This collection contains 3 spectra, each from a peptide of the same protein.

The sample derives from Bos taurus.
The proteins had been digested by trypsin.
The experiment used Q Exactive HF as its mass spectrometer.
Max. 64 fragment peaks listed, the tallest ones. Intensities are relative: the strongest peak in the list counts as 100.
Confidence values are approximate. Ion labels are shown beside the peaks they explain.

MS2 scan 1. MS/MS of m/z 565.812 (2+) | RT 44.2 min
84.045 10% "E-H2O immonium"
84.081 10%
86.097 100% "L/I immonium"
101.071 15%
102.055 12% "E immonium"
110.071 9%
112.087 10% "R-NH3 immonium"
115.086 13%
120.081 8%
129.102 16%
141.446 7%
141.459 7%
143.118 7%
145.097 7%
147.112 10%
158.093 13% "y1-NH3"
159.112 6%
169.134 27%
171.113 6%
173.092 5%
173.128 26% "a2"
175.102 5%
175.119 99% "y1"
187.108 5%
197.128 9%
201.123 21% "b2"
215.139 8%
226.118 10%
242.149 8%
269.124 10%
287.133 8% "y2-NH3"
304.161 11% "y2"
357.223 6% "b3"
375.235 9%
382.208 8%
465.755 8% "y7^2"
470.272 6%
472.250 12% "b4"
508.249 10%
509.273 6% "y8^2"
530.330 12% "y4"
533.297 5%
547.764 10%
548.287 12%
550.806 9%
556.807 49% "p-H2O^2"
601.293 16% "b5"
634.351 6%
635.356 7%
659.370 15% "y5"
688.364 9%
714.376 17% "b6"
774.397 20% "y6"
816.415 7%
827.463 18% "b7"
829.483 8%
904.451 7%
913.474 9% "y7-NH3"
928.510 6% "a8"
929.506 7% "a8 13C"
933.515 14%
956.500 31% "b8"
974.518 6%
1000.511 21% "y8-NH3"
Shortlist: {"ISRDEILER": 0.99}

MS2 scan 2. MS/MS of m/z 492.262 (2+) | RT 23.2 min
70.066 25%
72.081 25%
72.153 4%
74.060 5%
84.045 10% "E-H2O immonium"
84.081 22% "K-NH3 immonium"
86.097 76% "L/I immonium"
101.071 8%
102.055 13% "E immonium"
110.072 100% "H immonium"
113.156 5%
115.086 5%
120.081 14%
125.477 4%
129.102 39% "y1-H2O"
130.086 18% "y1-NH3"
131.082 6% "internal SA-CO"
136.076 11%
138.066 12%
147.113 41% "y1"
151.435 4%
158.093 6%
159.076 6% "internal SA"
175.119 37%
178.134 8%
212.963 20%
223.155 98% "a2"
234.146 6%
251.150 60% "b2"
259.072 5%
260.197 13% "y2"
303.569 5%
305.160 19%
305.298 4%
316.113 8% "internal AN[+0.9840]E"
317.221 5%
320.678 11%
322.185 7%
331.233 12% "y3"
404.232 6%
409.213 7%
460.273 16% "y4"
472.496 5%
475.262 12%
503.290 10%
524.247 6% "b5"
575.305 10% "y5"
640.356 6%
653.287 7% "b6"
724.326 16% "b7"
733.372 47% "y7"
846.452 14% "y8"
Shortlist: {"HISAN[+0.9840]EALK": 0.99}

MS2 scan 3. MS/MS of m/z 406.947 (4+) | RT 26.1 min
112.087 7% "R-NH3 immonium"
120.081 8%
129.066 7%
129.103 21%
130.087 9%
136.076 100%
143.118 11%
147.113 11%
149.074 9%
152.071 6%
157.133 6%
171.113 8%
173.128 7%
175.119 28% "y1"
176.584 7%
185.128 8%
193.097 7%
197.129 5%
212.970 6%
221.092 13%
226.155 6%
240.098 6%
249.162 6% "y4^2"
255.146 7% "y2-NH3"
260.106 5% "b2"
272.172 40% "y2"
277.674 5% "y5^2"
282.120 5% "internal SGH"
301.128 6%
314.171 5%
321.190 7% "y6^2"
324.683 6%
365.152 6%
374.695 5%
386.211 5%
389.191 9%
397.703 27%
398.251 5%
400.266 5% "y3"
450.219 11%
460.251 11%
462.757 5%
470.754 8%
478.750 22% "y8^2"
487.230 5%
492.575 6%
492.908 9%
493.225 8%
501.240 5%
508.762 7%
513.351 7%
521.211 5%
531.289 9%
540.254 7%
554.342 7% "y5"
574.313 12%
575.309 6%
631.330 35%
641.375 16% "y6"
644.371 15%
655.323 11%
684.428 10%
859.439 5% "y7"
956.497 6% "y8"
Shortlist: {"MQQSGHPW[+31.9898]SGPKPR": 0.90}

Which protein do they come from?
Peroxisomal bifunctional enzyme (EHHADH, A0AAA9SND8).

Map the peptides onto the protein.
HISANEALK (157-165), MQQSGHPWSGPKPR (351-364), ISRDEILER (614-622).

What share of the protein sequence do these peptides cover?
32 of 723 residues (4%).